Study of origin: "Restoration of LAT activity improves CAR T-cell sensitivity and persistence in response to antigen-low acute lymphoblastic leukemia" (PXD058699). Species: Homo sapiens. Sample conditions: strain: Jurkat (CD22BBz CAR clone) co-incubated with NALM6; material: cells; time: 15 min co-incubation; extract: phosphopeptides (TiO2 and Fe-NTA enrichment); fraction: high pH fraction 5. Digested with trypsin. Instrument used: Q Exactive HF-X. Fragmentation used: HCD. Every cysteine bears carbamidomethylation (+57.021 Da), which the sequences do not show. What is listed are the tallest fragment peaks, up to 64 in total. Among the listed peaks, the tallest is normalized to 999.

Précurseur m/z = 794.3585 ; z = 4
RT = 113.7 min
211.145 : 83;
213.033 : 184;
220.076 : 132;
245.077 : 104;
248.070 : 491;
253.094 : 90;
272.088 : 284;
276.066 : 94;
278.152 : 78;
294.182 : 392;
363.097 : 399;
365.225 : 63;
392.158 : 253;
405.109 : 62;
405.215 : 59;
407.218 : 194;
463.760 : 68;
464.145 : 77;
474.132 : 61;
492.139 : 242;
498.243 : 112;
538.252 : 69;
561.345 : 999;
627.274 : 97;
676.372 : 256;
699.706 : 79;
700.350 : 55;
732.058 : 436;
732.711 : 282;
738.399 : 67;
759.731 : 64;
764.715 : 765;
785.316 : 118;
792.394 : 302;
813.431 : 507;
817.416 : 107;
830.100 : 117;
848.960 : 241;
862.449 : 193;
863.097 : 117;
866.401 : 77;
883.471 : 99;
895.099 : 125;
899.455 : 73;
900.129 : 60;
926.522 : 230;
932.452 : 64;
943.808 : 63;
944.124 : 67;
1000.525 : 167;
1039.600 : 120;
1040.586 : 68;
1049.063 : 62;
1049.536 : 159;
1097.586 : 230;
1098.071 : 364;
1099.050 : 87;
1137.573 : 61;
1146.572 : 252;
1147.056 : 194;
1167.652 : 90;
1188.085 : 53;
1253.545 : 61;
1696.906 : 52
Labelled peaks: y3+ +SPR[Label:13C(6)] 365.23, y5+ +PV 561.35, y6+ +D 676.37, y7+ +H 813.43, y7++ 407.22, y8+ +I 926.52, y8++ 463.76, y9+ +L 1039.60, y10+ +Q 1167.65, y15+ 1696.91, y15++ 848.96, y16++ +S[Phospho] 932.45, y20++ 1146.57, y20+++ 764.72, y23+++ +PLT[Phospho] 895.10, b2+ +SC 248.07, b3+ +D 363.10, b4+ +E 492.14, y16-H3PO4++ 883.47, y18-H3PO4++ 1000.53, y19-H3PO4++ 1049.06, y20-H3PO4++ 1097.59, y20-H2O++ 1137.57, y21-H3PO4++ 1188.09, b4-H2O+ 474.13, b7-H3PO4+ 785.32, a2+ 220.08, a4+ 464.15, int(PL) 211.15, int(DE) 245.08, int(HD) 253.09, int(CD) 276.07, int(PLT[Phospho]) 392.16, int(CDE) 405.11
Suggested sequence: SCDEPLT[Phospho]PPPHS[Phospho]PTSMLQLIHDPVSPR[Label:13C(6)] - 98%
Modified residues: phosphorylation on T7, phosphorylation on S12 and a heavy SILAC label on R27; Monoisotopic mass: 3173.4060 Da; Matched intensity: 61%; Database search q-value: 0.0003; Protein match: Lysine-specific demethylase 2A (KDM2A, Q9Y2K7); Measured neutral mass: 3173.405 Da